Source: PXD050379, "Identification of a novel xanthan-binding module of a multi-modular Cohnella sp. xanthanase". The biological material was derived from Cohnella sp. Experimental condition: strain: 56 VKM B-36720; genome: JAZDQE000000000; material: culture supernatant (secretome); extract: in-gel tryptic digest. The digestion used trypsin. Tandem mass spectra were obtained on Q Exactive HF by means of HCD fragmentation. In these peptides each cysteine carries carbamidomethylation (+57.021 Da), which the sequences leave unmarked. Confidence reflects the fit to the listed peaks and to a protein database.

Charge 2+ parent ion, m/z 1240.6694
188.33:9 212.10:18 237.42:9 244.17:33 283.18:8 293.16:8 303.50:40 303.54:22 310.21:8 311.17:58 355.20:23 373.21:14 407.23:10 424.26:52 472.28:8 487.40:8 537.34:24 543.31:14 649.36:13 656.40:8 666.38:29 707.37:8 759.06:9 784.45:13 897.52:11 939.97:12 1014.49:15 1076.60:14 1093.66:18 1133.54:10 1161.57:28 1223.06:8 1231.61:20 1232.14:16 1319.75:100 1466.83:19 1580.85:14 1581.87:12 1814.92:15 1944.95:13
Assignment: NPVILESM[Oxidation]NFPEPVIQLAVEPK
Match confidence: 0.90
Elemental formula: C113H182N26O34S | Theoretical neutral mass: 2479.3032 Da | Mass error: +8.5 ppm | Matched intensity: 73% | Measured neutral mass: 2479.324 Da | Stretches of unproven order: N1-P2, S7-M8, P11-E12, P13-I15, P21-K22
Annotation: {"y12": 1319.75, "b3": 311.17, "b4": 424.26, "y2": 244.17, "b6": 666.38, "b10": 1161.57, "b5": 537.34, "y3-H2O": 355.20, "y13": 1466.83, "y10": 1093.66, "b2": 212.10, "prec-NH3^2": 1232.14, "y16": 1814.92, "b9": 1014.49, "y5": 543.31, "y3": 373.21, "y14": 1580.85, "y7": 784.45, "b6-NH3": 649.36, "b4-NH3": 407.23, "y4": 472.28, "b3-H2O": 293.16, "y6": 656.40, "a3": 283.18, "int. PVI": 310.21}